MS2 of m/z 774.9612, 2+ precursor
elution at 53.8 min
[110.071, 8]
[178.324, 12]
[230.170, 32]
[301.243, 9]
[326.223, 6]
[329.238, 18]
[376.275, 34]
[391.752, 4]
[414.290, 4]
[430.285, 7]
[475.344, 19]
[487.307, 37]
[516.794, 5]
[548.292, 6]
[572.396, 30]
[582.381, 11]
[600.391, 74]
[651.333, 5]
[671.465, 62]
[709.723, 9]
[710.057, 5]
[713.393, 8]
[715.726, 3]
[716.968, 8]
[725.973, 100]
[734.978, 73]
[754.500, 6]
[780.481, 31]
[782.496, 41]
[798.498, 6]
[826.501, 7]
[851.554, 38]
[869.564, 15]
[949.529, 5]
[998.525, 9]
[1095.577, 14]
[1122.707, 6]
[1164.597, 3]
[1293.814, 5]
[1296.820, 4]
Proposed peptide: [TMT6plex]-VTGIPT[Phospho]PVVK[TMT6plex]
Posterior probability: 0.99
Chemical formula: C63[13C]8H124N13[15N]2O20P
Calculated mass: 1547.9094 Da
Precursor mass error: -1.0 ppm
Explained intensity: 67%
Bond coverage: 7 of 9
Protein: Titin (Ttn, A2ASS6)
Protein positions: 127-136
Organism: Mus musculus
Residues the ladder does not order: P5-T6, P7-V8
Annotated peaks: tag ion at 230.170; a1 at 301.243; b1 at 329.238; y1 at 376.275; b2 at 430.285; y2 at 475.344; b3 at 487.307; a4 at 572.396; b4-H2O at 582.381; b4 at 600.391; y4 at 671.465; precursor-H3PO4^2 at 725.973; y5-H3PO4 at 754.500; b6-H3PO4 at 780.481; y6-H3PO4 at 851.554; y6 at 949.529; y9-H3PO4 at 1122.707

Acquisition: Taxonomy: Mus musculus. Sample conditions: strain: C57BL/6J; material: quadriceps muscle; extract: TiO2 phosphopeptide enrichment (acetyl-lysine flow-through); sex: female; mixed groups: young, aged, aged + Corylin, pooled reference. The digesting enzyme was trypsin. The data come from Orbitrap Fusion Lumos.